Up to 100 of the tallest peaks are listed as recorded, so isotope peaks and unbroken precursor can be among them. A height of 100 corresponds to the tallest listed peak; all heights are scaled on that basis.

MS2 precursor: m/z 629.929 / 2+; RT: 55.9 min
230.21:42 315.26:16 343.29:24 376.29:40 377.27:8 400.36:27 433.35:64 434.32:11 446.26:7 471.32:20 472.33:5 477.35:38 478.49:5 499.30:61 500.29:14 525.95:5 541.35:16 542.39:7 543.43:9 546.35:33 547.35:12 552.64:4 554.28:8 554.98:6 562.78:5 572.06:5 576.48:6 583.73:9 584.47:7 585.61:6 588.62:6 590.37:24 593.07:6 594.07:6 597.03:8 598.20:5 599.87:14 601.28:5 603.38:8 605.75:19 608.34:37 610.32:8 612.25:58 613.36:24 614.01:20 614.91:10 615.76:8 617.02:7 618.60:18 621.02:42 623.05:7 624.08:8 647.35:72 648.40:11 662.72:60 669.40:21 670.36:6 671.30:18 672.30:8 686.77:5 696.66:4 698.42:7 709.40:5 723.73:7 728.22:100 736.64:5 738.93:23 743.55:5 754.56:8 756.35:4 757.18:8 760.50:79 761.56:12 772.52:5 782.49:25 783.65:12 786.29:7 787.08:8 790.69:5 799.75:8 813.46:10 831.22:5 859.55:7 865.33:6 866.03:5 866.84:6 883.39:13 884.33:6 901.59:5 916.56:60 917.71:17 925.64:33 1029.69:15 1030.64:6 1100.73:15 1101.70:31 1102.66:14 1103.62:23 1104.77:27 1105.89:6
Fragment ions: y1 376.29; y2 477.35; y3 590.37; y4 647.35; y5 760.50; y6 859.55; y7 916.56; b1 343.29; b2 400.36; b3 499.30; b4 612.25; b5 669.40; b6 782.49; a1 315.26; a3 471.32; prec-H2O++ 621.02; y1 13C 377.27; y2 13C 478.49; b3 13C 500.29; b4 13C 613.36; y4 13C 648.40; b5 13C 670.36; y5 13C 761.56; b6 13C 783.65; y7 13C 917.71
Putative peptide: (+229.16)-IGVLGITK(+229.16)
Confidence: 0.99
Mods: a TMT 6/10/11-plex tag on the N-terminus and a TMT 6/10/11-plex tag on K8 | Molecular formula: C53[13C]8H109N11[15N]2O14 | Share of listed intensity explained: 42% | Backbone bonds with an ion: 7 of 7 | Order taken from the database: none

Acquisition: Biological source: Homo sapiens. Experimental condition: material: cells (streptavidin-enriched proximity-labeled proteins); genotype: doxycycline-inducible AT1R-APEX overexpression; extract: biotin-streptavidin enrichment; method: TMT multiplexed labeling, Orbitrap. Proteins were subjected to digestion with trypsin. The technique used to fragment the peptides was CID. The fragment scans are low resolution (about ±0.5 m/z).